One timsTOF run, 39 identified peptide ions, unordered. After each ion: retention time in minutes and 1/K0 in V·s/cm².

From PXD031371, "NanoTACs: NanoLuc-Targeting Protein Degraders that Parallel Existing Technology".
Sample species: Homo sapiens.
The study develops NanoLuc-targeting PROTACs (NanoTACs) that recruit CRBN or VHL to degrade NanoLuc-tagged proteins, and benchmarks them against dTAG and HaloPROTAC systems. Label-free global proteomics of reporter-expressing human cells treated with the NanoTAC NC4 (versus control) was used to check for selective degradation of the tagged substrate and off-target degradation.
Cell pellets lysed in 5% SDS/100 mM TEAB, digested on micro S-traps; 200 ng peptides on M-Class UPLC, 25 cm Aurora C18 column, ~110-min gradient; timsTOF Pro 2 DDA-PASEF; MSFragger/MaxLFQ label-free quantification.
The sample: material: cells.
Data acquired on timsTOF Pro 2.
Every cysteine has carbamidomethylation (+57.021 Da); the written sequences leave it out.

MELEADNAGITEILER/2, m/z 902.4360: 95.5 min, 1/K0 1.075
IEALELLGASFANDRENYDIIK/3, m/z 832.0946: 105.6 min, 1/K0 0.940
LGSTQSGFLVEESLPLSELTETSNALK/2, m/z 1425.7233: 109.1 min, 1/K0 1.356
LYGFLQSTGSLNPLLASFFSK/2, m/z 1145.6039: 116.5 min, 1/K0 1.266
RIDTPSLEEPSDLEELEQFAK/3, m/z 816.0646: 98.8 min, 1/K0 0.911
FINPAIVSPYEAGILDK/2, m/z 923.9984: 98.7 min, 1/K0 1.121
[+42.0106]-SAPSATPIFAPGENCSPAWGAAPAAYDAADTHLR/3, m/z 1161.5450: 99.7 min, 1/K0 1.094
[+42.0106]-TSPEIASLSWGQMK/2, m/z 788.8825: 98.7 min, 1/K0 1.077
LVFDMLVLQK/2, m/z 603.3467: 100.2 min, 1/K0 0.897
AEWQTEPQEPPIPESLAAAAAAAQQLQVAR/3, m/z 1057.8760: 109.3 min, 1/K0 1.216
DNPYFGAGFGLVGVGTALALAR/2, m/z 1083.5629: 114.3 min, 1/K0 1.190
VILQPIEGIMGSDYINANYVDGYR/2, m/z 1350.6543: 107.5 min, 1/K0 1.313
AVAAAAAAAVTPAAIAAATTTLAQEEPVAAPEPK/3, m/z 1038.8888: 107.2 min, 1/K0 1.235
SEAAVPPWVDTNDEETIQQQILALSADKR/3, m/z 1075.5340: 105.3 min, 1/K0 1.055
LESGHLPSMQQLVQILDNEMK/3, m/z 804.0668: 111.0 min, 1/K0 0.947
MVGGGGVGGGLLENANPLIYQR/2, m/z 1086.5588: 96.0 min, 1/K0 1.185
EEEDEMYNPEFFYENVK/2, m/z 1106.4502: 97.1 min, 1/K0 1.162
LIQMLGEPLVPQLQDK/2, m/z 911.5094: 99.3 min, 1/K0 1.109
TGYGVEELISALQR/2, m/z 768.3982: 103.7 min, 1/K0 1.036
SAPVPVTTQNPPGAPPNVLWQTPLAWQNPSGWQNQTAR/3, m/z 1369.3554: 106.8 min, 1/K0 1.161
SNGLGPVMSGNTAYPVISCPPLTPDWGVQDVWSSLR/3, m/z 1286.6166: 113.4 min, 1/K0 1.141
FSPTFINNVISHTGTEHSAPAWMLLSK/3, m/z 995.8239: 103.6 min, 1/K0 1.097
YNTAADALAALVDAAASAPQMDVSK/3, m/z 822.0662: 113.7 min, 1/K0 0.916
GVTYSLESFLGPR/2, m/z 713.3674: 95.8 min, 1/K0 0.961
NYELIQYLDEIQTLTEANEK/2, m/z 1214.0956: 112.4 min, 1/K0 1.256
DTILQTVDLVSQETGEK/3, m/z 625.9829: 98.7 min, 1/K0 0.861
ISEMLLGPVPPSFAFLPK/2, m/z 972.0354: 110.2 min, 1/K0 1.131
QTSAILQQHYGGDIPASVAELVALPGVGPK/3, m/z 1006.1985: 105.6 min, 1/K0 1.050
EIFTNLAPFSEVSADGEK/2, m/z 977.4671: 96.8 min, 1/K0 1.104
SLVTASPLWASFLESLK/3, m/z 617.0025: 115.4 min, 1/K0 0.892
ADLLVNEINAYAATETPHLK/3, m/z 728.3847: 96.4 min, 1/K0 0.974
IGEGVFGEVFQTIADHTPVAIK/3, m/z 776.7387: 112.7 min, 1/K0 0.913
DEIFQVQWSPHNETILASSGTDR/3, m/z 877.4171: 94.0 min, 1/K0 0.961
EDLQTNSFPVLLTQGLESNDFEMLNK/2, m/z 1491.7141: 111.8 min, 1/K0 1.412
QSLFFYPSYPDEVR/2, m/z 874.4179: 95.5 min, 1/K0 1.072
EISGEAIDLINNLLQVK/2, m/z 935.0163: 113.9 min, 1/K0 1.109
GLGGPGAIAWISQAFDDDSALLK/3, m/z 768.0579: 115.5 min, 1/K0 0.975
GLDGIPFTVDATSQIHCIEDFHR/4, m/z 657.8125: 97.6 min, 1/K0 0.877
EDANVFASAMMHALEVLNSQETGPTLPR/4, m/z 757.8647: 115.7 min, 1/K0 0.894